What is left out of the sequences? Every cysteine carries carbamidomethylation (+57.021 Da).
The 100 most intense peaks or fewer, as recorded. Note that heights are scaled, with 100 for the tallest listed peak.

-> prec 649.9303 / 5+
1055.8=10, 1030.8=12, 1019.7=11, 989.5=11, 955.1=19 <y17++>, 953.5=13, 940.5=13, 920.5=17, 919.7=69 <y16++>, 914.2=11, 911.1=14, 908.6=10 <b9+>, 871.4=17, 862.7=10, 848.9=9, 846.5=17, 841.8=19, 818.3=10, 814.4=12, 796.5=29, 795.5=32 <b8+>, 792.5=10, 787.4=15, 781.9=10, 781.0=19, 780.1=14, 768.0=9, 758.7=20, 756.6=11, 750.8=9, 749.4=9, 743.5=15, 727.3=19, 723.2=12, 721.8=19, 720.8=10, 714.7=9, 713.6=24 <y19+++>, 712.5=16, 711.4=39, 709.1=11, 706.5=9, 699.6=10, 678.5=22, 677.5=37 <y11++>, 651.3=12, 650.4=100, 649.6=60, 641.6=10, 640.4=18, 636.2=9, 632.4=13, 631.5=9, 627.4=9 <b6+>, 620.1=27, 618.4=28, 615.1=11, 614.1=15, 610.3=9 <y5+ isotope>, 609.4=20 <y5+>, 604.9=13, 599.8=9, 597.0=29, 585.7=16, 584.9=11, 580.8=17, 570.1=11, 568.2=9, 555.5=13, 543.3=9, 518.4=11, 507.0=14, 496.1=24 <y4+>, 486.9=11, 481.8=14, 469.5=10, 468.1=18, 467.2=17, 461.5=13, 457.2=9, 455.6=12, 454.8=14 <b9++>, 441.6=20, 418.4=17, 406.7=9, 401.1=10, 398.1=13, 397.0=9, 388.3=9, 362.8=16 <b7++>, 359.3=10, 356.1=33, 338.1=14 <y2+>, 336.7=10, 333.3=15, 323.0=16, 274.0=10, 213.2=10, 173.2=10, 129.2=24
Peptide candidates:
1) TNARPSPALAETKAPANDSPQDFEKLTGYR (confidence 98%)
PTMs: none
Formula: C140H221N41O48
Calculated monoisotopic mass: 3244.6113 Da
Precursor error: +1.2 ppm
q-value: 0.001
From protein: 8-amino-7-oxononanoate synthase (rkpG, A0A1S1P5A9)
Position in protein: 25-54
Protein's organism: Methylorubrum extorquens
Neutral mass: 3244.615 Da
Residues the ladder does not order: T1-S6, A10-E11, T12-K13, P15-S19, P20-K25, T27-G28, Y29-R30

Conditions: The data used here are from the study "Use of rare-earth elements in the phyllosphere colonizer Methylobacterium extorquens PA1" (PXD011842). Sample source (organism): Methylorubrum extorquens PA1. Conditions of this sample: strain: PA1; material: bacterial cells. Digestion enzyme: trypsin. MS instrument: Orbitrap Fusion | fragmentation: HCD. Fragment masses are of low resolution, good to about 0.5 m/z.